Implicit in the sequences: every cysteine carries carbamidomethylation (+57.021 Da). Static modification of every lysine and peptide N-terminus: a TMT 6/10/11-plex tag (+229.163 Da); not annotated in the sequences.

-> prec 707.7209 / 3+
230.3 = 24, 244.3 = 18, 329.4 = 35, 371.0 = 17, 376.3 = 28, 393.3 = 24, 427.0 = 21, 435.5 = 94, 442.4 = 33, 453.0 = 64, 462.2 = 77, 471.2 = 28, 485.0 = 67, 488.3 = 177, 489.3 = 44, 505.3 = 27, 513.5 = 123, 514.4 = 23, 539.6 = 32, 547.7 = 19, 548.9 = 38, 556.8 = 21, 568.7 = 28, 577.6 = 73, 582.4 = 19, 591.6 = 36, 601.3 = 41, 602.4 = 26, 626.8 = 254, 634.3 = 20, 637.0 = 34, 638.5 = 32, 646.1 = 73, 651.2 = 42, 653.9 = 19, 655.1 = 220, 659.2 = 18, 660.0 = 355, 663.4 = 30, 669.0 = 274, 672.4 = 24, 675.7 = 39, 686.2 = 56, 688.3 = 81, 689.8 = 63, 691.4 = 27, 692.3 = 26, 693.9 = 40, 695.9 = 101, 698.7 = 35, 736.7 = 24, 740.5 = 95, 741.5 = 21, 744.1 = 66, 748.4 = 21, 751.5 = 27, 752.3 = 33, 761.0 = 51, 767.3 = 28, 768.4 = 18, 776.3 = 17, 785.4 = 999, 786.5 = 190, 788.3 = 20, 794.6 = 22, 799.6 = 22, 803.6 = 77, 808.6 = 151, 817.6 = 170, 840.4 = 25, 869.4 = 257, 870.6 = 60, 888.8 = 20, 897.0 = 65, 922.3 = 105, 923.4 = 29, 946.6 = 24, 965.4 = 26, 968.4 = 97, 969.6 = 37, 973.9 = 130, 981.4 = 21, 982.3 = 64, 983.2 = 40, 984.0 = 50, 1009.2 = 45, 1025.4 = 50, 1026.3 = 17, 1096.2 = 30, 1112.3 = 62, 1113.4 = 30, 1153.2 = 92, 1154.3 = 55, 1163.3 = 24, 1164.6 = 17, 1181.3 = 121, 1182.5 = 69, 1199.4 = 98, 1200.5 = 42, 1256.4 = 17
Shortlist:
- VIAINEVGSSHPSLPSER [99%]
Mods: only the fixed ones; Formula: C89[13C]4H154N25[15N]O30; Precursor mass error: -0.9 ppm; Cleavages seen: 13 of 17; Protein match: Neurofascin (NFASC, O94856); Protein positions: 702-719; Observed mass: 2120.141 Da; Residues the ladder does not order: A3-I4, G8-S9, P15-E17
Fragment ions: 488.3 (y4), 601.3 (y5), 688.3 (y6), 785.4 (y7), 922.3 (y8), 505.3 (y9²⁺), 1153.2 (y11), 626.8 (y12²⁺), 691.4 (y13²⁺), 748.4 (y14²⁺), 840.4 (y16²⁺), 897.0 (y17²⁺), 740.5 (b5), 869.4 (b6), 435.5 (b6²⁺), 968.4 (b7), 1199.4 (b10), 669.0 (b11²⁺), 761.0 (b13²⁺), 817.6 (b14²⁺), 973.9 (b17²⁺), 767.3 (y7-H2O), 660.0 (b11-H2O²⁺), 808.6 (b14-H2O²⁺), 513.5 (b3 or b8²⁺), 489.3 (y4 13C), 741.5 (b5 13C), 786.5 (y7 13C), 870.6 (b6 13C), 923.4 (y8 13C), 1154.3 (y11 13C), 1200.5 (b10 13C)

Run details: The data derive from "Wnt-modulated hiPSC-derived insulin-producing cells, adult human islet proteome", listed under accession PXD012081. The specimen is from Homo sapiens. Conditions of this sample: run type: fraction series; material: hiPSC-derived pancreatic endocrine cells and adult pancreatic islets (mixed in TMT pool); extract: basic pH reversed-phase peptide fraction. The protease used was trypsin. Fragment spectra were generated by CID and measured on Orbitrap Fusion. Low-resolution MS/MS; allow 0.5 m/z on fragment masses.